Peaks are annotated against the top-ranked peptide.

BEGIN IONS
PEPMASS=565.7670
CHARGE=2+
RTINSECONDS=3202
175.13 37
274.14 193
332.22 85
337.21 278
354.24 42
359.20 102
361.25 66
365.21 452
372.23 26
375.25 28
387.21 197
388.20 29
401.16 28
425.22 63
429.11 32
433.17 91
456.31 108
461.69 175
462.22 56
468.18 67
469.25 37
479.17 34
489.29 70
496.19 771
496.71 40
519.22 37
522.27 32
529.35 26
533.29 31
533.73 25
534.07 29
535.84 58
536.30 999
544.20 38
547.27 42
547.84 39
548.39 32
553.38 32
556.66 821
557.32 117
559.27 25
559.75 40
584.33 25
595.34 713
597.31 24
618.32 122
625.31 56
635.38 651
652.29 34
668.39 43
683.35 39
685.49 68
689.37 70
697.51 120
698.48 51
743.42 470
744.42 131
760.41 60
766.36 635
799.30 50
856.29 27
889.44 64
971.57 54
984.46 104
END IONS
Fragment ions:
332.22 y3
536.30 y5
635.38 y6
766.36 y7
433.17 y8^2
461.69 y9^2
365.21 b4
496.19 b5
595.34 b6
652.29 b7
799.30 b8
984.46 b10
519.22 y5-NH3
618.32 y6-NH3
337.21 a4
556.66 parent-H2O^2
First choice: [Gln->pyro-Glu]-QPGVMVGM[Oxidation]GQK
Confidence: 99%
Other candidates: none close
PTMs: cyclisation to pyroglutamate on the N-terminus and oxidation on M8
Calculated monoisotopic mass: 1129.5260 Da
Precursor error: -5.8 ppm
Share of listed intensity explained: 66%
Backbone bonds with an ion: 8 of 10

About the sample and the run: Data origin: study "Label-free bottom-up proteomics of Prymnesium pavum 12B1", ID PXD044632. Species of origin: Prymnesium parvum. Conditions of this sample: strain: 12B1; material: lyophilized cell pellet; extract: tryptic peptides (urea/SDS lysate). Cleavage enzyme: trypsin. Instrument: Orbitrap Fusion, CID. Fragment masses are of low resolution, good to about 0.5 m/z.